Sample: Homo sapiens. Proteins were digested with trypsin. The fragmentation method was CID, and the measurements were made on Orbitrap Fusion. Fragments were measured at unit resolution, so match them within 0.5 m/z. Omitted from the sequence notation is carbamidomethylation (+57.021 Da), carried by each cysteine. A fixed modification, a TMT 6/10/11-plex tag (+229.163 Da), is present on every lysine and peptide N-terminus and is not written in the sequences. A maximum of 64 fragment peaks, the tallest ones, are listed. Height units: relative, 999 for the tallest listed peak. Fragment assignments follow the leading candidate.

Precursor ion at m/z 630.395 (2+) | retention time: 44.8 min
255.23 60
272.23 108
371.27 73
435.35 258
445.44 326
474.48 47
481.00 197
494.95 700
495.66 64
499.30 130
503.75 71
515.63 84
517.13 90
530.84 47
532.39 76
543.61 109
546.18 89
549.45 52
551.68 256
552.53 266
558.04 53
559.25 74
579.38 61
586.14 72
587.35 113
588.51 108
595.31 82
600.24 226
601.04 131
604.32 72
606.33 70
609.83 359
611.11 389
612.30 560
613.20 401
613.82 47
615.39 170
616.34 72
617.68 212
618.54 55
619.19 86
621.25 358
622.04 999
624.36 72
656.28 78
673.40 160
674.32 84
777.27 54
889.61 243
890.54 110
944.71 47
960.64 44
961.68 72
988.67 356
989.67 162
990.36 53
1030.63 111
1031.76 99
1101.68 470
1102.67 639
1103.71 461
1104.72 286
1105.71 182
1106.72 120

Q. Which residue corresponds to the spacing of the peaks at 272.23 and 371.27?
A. The two peaks differ by 99.04; this matches valine (V), residue mass 99.07.

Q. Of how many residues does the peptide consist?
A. 7 amino acid residues.

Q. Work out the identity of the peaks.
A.
255.23 → y2-17
272.23 → y2
371.27 → y3
445.44 → b4^2
494.95 → b5^2
499.30 → y4
543.61 → b6^2
587.35 → b1
621.25 → precursor-18^2
673.40 → y6
889.61 → b4
890.54 → b4 isotope
960.64 → a5
988.67 → b5
989.67 → b5 isotope

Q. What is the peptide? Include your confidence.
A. KSSQVPR
Est. probability: 98%

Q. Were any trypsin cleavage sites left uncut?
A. Yes, 1: after K1.

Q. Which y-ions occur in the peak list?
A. y2, y3, y4 and y6.